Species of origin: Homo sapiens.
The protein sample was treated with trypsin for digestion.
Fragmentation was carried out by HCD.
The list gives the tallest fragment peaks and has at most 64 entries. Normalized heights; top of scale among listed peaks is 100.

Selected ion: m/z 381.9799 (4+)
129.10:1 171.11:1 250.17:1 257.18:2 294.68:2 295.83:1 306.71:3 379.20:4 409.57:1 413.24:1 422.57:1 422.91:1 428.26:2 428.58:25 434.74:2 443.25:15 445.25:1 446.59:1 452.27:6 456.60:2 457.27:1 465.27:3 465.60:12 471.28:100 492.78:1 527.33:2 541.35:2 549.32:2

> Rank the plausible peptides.
LGTRLVPAERREK (prob. 99%)

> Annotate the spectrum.
129.10	y1-H2O
171.11	b2
294.68	y4^2
295.83	y7^3
428.26	b4
434.74	y7-NH3^2
443.25	y7^2
452.27	y11^3
471.28	y12^3
492.78	y8^2
541.35	b5
549.32	y9^2